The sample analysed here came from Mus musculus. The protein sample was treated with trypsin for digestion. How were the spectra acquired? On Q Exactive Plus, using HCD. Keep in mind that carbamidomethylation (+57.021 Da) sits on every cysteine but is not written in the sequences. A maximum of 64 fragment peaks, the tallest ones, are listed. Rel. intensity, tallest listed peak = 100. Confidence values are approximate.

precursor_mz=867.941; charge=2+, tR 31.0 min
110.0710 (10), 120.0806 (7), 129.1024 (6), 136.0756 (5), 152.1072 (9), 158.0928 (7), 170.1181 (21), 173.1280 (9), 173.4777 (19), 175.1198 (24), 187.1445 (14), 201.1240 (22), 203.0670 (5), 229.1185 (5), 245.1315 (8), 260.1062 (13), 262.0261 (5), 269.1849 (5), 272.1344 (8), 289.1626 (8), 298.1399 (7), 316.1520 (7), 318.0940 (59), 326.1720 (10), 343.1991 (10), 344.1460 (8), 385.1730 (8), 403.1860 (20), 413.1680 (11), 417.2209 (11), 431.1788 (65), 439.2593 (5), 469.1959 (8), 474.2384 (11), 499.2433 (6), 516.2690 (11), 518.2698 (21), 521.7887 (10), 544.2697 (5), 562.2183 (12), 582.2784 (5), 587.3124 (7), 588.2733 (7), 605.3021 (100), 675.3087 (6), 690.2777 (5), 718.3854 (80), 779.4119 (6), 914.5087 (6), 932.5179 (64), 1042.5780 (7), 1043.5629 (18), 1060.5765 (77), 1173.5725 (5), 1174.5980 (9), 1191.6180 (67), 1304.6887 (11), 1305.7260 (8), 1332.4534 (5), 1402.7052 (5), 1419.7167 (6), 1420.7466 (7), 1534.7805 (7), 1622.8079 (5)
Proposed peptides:
* ISDDLMQK[+86.0368]ISTQNR - 0.90
Modifications: hydroxyisobutyrylation on K8
Calculated monoisotopic mass: 1733.8618 Da
Bonds covered: 12 of 13
Protein match: 26S proteasome non-ATPase regulatory subunit 3 (Psmd3, P14685)
Protein positions: 183-196
Measured neutral mass: 1733.867 Da
Order not shown by the fragments: I1-S2
Fragment assignments:
158.0928,y1-NH3
173.1280,a2
175.1198,y1
201.1240,b2
203.0670,int(SD)
229.1185,int(DL)
245.1315,int(LM)
260.1062,int(MQ)
272.1344,y2-NH3
289.1626,y2
298.1399,b3-H2O
316.1520,b3
318.0940,int(SDD)
343.1991,int(QK[+86.0368])
344.1460,int(DDL)
403.1860,a4
413.1680,b4-H2O
417.2209,y3
431.1788,b4
474.2384,int(MQK[+86.0368])
516.2690,a5
518.2698,y4
521.7887,y8-H2O++
544.2697,b5
587.3124,y9-H2O++
588.2733,y5-NH3
605.3021,y5
675.3087,b6
718.3854,y6
914.5087,y7-H2O
932.5179,y7
1042.5780,y8-H2O
1060.5765,y8
1174.5980,y9-NH3
1191.6180,y9
1402.7052,y11-NH3
1419.7167,y11